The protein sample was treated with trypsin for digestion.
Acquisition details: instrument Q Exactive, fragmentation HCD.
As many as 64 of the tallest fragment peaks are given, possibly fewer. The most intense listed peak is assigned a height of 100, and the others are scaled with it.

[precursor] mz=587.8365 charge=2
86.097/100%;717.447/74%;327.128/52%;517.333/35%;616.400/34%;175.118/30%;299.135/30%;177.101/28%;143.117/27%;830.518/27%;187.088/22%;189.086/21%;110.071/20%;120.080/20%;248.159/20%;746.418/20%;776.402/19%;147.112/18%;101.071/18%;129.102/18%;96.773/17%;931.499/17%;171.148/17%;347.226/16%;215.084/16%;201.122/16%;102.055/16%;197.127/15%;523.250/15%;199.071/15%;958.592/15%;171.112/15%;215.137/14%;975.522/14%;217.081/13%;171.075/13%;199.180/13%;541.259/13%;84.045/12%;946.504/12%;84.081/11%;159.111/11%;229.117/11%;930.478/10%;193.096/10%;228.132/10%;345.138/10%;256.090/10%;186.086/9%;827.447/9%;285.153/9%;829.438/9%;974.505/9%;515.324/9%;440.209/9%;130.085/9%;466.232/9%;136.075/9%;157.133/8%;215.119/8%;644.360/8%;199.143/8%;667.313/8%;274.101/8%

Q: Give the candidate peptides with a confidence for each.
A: ESGALTVGIVTK (firm)

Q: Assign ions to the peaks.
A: 86.097: L/I immonium; 717.447: y7; 327.128: b4-H2O; 517.333: y5; 616.400: y6; 143.117: internal GI-CO; 189.086: a2; 248.159: y2; 147.112: y1; 129.102: y1-H2O; 347.226: y3; 201.122: internal TV; 102.055: a1; 197.127: internal LT-H2O; 199.071: b2-H2O; 958.592: y10; 171.112: internal GI; 215.137: internal LT; 217.081: b2; 541.259: b6-H2O; 84.045: E-H2O immonium; 84.081: K-NH3 immonium; 345.138: b4; 256.090: b3-H2O; 440.209: b5-H2O; 130.085: y1-NH3; 274.101: b3

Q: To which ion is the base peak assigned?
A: At m/z 86.097 the ion is L/I immonium, which denotes the immonium ion of leucine or isoleucine.

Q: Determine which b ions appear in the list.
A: b2, b3 and b4.